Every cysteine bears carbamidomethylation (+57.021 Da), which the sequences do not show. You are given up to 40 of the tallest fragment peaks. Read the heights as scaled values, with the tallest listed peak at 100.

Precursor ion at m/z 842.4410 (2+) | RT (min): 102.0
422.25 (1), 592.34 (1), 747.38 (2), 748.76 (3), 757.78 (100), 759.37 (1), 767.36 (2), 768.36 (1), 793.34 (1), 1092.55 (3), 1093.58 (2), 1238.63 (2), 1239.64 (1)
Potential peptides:
- VAPPNIPLDYAWAKE [90%]
Matched intensity: 90%
Protein: Probable ATP-citrate synthase subunit 1 (SPBC1703.07, Q9P7W3)
Protein positions: 336-350
Observed mass: 1682.867 Da
Annotation: {"592.34": "b6", "757.78": "y13 2+", "767.36": "y6", "768.36": "y6 M+1", "1092.55": "y9", "1093.58": "y9 M+1"}

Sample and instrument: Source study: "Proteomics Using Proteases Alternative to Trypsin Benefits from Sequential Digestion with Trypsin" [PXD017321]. In terms of species, the sample is from Schizosaccharomyces pombe OY26. Experimental condition: strain: oy26; material: whole cell lysate; extract: in-gel digest with GluC. The digesting enzyme was Glu-C. Recorded with CID fragmentation (instrument: LTQ Orbitrap Elite). Fragment m/z values are accurate only to about 0.5.